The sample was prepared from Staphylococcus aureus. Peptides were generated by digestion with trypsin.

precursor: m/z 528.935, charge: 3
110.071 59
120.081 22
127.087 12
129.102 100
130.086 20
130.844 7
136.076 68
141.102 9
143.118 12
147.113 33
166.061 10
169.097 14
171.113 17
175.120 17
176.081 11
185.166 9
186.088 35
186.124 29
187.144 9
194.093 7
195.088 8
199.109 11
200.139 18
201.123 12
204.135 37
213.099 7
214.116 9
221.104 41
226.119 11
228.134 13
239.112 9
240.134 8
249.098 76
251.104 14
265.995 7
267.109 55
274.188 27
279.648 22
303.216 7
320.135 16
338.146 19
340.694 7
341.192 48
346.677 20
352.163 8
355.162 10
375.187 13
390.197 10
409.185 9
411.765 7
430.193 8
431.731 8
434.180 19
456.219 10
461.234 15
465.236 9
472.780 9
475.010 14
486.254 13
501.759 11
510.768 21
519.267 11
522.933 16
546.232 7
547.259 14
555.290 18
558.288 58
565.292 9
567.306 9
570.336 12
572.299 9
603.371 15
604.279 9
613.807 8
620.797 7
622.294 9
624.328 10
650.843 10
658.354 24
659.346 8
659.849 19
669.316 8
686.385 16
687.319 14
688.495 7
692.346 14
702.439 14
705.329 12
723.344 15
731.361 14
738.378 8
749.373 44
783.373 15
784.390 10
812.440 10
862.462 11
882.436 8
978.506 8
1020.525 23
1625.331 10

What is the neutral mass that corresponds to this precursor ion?
By the relation M = (m/z − 1.00728) × 3, M is 1583.783 Da.

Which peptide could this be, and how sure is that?
EHANIGTIGHVDHGK
Probability correct: 99%

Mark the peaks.
147.113 = y1, 204.135 = y2, 341.192 = y3, 456.219 = y4, 555.290 = y5, 692.346 = y6, 346.677 = y6^2+, 749.373 = y7, 375.187 = y7^2+, 862.462 = y8, 431.731 = y8^2+, 1020.525 = y10, 510.768 = y10^2+, 567.306 = y11^2+, 624.328 = y12^2+, 659.849 = y13^2+, 267.109 = b2, 338.146 = b3, 622.294 = b6, 723.344 = b7, 565.292 = b11^2+, 129.102 = y1-H2O, 130.086 = y1-NH3, 186.124 = y2-H2O, 731.361 = y7-H2O, 501.759 = y10-H2O^2+, 650.843 = y13-H2O^2+, 249.098 = b2-H2O, 320.135 = b3-H2O, 434.180 = b4-H2O, 547.259 = b5-H2O, 604.279 = b6-H2O, 705.329 = b7-H2O, 613.807 = b12-H2O^2+, 239.112 = a2, 522.933 = p-H2O^3+, 143.118 = internal IG-CO, 171.113 = internal IG, 186.088 = internal AN, 195.088 = internal GH, 200.139 = internal NI-CO, 228.134 = internal NI, 352.163 = internal HVD, 409.185 = internal GHVD, 110.071 = imm. H

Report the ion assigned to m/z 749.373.
It is y7 at m/z 749.373: the last 7 residues (GHVDHGK), charge 1+.